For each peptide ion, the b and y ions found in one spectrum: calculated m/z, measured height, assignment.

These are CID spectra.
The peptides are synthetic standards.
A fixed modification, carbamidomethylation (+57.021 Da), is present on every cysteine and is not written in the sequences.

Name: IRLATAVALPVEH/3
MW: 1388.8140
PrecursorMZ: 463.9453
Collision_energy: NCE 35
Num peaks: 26
156.077 2 y1
241.124 9 y4(2+)
285.119 1 y2
297.666 9 y5(2+)
313.703 8 b6(2+)
333.184 7 y6(2+)
363.237 85 b7(2+)
383.277 13 b3
384.188 11 y3
398.756 86 b8(2+)
418.237 6 y8(2+)
454.314 7 b4
455.298 94 b9(2+)
481.241 100 y4
503.824 1 b10(2+)
555.361 5 b5
560.822 1 y11(2+)
594.325 38 y5
617.880 4 b12(2+)
626.398 26 b6
638.872 1 y12(2+)
665.362 32 y6
725.467 39 b7
764.430 4 y7
796.504 28 b8
909.588 2 b9

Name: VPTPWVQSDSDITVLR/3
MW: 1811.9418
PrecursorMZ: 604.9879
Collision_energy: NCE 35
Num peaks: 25
175.119 5 y1
244.663 2 y4(2+)
288.203 9 y2
301.205 5 y5(2+)
358.719 2 y6(2+)
387.271 31 y3
395.229 10 b4
402.235 3 y7(2+)
459.748 1 y8(2+)
488.319 100 y4
503.264 5 y9(2+)
567.293 17 y10(2+)
581.308 5 b5
601.403 3 y5
616.828 1 y11(2+)
680.377 3 b6
709.867 4 y12(2+)
716.430 18 y6
803.462 15 y7
808.435 7 b7
808.918 3 y14(2+)
918.489 4 y8
1005.521 8 y9
1010.494 2 b9
1212.553 8 b11

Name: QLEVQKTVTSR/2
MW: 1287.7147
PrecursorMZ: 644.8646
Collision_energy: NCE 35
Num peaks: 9
462.267 25 y4
524.293 50 y9(2+)
563.315 100 y5
580.835 50 y10(2+)
598.320 25 b5
691.410 75 y6
819.468 75 y7
918.537 50 y8
1047.579 50 y9

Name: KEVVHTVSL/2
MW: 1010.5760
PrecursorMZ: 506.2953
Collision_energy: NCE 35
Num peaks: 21
219.134 46 y2
258.145 7 b2
297.174 2 b5(2+)
318.202 6 y3
328.192 2 y6(2+)
347.698 18 b6(2+)
357.213 12 b3
377.727 2 y7(2+)
397.232 57 b7(2+)
419.250 16 y4
440.748 100 b8(2+)
442.248 3 y8(2+)
456.282 33 b4
556.309 34 y5
593.341 31 b5
655.377 10 y6
694.388 16 b6
754.446 13 y7
793.457 65 b7
880.489 5 b8
883.488 27 y8

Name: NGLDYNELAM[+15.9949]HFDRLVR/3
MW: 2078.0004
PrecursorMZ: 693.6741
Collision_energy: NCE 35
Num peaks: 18
272.190 1 y4(2+)
285.156 6 b3
400.183 3 b4
471.767 3 y7(2+)
543.373 2 y4
545.285 2 y8(2+)
563.246 1 b5
580.803 6 y9(2+)
637.777 7 b11(2+)
658.399 3 y5
677.289 3 b6
701.867 4 y11(2+)
758.888 19 y12(2+)
840.420 27 y13(2+)
897.933 100 y14(2+)
903.417 1 b15(2+)
954.475 14 y15(2+)
982.986 5 y16(2+)

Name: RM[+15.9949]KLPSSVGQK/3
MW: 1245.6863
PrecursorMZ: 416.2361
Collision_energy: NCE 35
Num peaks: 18
147.113 9 y1
259.650 22 y5(2+)
273.165 39 b4(2+)
321.691 13 b5(2+)
332.193 13 y3
351.693 100 y7(2+)
365.207 13 b6(2+)
408.235 17 y8(2+)
431.261 9 y4
432.239 26 b3
458.258 9 b8(2+)
486.768 4 b9(2+)
518.293 26 y5
545.323 52 b4
545.800 13 y10(2+)
550.798 35 b10(2+)
605.325 26 y6
702.378 61 y7

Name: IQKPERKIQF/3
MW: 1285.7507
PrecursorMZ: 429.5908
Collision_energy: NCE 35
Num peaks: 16
166.086 6 y1
242.150 14 b2
294.145 1 y2
346.216 7 y5(2+)
370.245 1 b3
407.229 1 y3
410.737 2 y6(2+)
440.772 5 b7(2+)
459.264 25 y7(2+)
497.314 3 b8(2+)
523.311 100 y8(2+)
561.343 13 b9(2+)
587.341 35 y9(2+)
596.340 1 b5
752.441 3 b6
917.520 3 y7

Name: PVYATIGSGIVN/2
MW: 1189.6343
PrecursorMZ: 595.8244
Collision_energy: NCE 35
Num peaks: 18
197.128 1 b2
232.129 20 y2
345.213 2 y3
360.192 7 b3
402.235 20 y4
431.229 10 b4
489.267 10 y5
532.277 43 b5
546.288 97 y6
645.361 75 b6
659.372 45 y7
702.382 8 b7
760.420 14 y8
789.414 24 b8
831.457 10 y9
846.436 6 b9
959.520 62 b10
1058.588 100 b11

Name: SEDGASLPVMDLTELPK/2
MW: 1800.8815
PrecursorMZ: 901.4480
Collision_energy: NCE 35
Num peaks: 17
357.250 2 y3
460.167 2 b5
547.199 2 b6
587.340 2 y5
660.284 10 b7
700.424 2 y6
735.897 1 y14(2+)
793.411 3 y15(2+)
815.451 4 y7
856.405 2 b9
946.491 4 y8
1045.560 1 y9
1142.613 100 y10
1255.697 10 y11
1342.729 14 y12
1445.646 2 b14
1558.730 3 b15

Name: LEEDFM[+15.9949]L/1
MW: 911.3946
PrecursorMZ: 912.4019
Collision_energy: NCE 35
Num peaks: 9
279.137 3 y2
372.177 2 b3
426.206 11 y3
487.203 6 b4
541.233 8 y4
634.272 50 b5
670.275 20 y5
781.307 100 b6
799.318 24 y6